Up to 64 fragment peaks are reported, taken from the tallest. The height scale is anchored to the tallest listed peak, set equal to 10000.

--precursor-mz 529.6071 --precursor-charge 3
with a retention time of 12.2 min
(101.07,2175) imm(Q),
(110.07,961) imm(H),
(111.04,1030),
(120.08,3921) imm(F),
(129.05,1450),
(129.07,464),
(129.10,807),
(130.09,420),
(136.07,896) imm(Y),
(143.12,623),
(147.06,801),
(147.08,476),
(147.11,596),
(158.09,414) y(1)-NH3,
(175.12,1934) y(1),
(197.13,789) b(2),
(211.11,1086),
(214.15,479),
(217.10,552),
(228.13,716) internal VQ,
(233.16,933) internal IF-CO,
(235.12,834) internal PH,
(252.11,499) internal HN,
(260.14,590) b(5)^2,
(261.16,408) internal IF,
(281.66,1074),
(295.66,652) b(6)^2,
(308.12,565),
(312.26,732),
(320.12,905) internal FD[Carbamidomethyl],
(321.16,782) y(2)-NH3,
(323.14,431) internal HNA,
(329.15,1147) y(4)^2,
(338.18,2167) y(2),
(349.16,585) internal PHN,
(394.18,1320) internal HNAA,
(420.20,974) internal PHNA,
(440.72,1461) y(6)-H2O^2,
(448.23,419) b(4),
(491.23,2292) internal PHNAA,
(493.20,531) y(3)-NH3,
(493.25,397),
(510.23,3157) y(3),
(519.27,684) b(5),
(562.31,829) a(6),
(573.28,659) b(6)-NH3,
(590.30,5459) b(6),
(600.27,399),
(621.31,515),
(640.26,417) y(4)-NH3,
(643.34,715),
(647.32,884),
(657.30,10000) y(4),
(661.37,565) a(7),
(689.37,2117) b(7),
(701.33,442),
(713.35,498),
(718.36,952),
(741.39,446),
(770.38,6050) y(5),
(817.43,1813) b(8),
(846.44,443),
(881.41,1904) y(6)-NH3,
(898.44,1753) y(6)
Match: VPHNAAVQIFD[Carbamidomethyl]YR
Chance of being right: 90%
Mods: carbamidomethylation on D11; Theoretical neutral mass: 1585.8001 Da; Cleavages seen: 10 of 12; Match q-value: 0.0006; Source protein: Major vault protein beta (mvpB, P54659); Protein positions: 463-475; Organism: Dictyostelium discoideum; Precursor neutral mass: 1585.799 Da

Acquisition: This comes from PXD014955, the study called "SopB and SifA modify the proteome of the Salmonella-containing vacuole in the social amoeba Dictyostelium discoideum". Species in the dataset: Dictyostelium discoideum and Salmonella enterica subsp. enterica serovar Typhimurium str. 14028S. Recorded for this sample: fraction: gel slice 3. Digested with trypsin. The fragmentation method was HCD, and the measurements were made on Q Exactive.